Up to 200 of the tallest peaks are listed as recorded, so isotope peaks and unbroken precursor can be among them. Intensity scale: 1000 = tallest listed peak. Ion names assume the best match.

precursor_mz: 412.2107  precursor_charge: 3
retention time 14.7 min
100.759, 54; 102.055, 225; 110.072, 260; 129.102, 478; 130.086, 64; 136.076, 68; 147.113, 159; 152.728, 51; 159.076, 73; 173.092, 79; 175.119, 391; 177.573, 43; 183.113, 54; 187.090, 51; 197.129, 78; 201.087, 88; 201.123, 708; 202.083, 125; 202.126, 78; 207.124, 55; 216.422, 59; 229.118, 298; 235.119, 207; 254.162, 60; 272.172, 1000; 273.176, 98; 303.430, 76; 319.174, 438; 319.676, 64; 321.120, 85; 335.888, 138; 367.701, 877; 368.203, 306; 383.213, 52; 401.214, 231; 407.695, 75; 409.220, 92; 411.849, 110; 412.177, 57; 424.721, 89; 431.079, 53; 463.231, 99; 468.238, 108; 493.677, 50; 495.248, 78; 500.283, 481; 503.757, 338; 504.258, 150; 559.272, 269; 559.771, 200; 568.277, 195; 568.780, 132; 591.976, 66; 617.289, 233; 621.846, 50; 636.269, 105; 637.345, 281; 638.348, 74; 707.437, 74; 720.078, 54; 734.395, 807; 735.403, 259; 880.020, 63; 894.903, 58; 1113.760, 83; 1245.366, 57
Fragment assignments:
mz,ion
102.055,imm. E
110.072,imm. H
159.076,AS internal
173.092,EA-CO internal
175.119,y1
201.087,EA internal
201.123,a2
202.083,SN internal
202.126,a2 M+1
207.124,PH-CO internal
229.118,b2
235.119,PH internal
254.162,y2-H2O
272.172,y2
273.176,y2 M+1
319.174,y5++
319.676,y5++ M+1
367.701,y6++
368.203,y6++ M+1
401.214,y3
424.721,y7++
463.231,PHVE internal
468.238,y8++
495.248,y9-NH3++
500.283,y4
503.757,y9++
504.258,y9++ M+1
559.272,y10-H2O++
559.771,y10-H2O++ M+1
568.277,y10++
568.780,y10++ M+1
637.345,y5
638.348,y5 M+1
734.395,y6
735.403,y6 M+1
Shortlist: {"VEASNPHVEPR": "very high, 99%"}
Modifications: none
Share of listed intensity explained: 77%
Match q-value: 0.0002
Neutral mass: 1233.610 Da

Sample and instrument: The digesting enzyme was trypsin. The measurements were made on Q Exactive HF-X.